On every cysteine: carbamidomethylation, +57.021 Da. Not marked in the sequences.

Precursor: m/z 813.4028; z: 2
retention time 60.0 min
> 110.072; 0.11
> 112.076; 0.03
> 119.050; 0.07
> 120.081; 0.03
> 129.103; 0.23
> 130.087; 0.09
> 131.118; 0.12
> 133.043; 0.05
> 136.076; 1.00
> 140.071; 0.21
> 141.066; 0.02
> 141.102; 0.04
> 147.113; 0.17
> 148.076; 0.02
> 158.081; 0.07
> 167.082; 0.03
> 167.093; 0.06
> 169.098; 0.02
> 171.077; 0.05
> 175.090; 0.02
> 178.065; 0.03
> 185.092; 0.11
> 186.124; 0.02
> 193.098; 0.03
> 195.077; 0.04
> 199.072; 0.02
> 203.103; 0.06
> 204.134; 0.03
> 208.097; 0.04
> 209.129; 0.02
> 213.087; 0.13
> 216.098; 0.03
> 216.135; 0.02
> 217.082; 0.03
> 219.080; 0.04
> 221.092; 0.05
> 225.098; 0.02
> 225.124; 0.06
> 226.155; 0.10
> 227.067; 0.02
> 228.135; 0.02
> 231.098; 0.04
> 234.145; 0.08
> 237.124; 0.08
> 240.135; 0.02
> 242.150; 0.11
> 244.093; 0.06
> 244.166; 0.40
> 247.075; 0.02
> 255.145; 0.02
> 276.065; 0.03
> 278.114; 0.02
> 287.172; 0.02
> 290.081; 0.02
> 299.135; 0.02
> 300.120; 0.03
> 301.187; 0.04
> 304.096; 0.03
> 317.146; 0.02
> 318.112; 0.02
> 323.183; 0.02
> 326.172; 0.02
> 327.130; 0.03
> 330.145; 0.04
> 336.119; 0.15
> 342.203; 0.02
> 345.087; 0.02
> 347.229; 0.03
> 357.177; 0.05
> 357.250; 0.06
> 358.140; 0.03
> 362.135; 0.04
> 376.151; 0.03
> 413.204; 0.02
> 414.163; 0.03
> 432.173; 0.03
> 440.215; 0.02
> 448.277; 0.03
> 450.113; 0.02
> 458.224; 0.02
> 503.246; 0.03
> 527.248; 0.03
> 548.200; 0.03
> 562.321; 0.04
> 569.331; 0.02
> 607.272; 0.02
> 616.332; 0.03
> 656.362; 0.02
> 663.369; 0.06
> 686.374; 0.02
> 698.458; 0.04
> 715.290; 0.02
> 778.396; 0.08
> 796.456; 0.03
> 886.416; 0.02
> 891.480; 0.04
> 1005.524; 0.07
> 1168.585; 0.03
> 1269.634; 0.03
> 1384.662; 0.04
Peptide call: LQDTYNLDTNTISK 0.90
PTMs: none
Molecular formula: C69H112N18O27
Explained intensity: 41%
Cleavages seen: 12 of 13
Residues whose order the peaks leave open: L1-Q2
Interpreted peaks:
136.076  immonium Y
129.103  y1-18
147.113  y1
242.150  b2
130.087  y1-17
234.145  y2
778.396  y7
1005.524  y9
663.369  y6
225.124  b2-17
357.177  b3
891.480  y8
1384.662  y12
562.321  y5
1168.585  y10
432.173  internal DTNT
448.277  y4
347.229  y3
1269.634  y11
458.224  b4
299.135  internal TNT-18
216.135  y2-18
317.146  internal TNT
440.215  b4-18

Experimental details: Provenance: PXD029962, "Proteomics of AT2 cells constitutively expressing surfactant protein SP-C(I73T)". The sample was obtained from Mus musculus. Experimental condition: strain: C57BL/6J; material: isolated lung alveolar type 2 cells; genotype: Sftpc I73T knock-in (I73T/CreERT). Proteins were subjected to digestion with trypsin. Instrument: Q Exactive HF (fragmentation by HCD).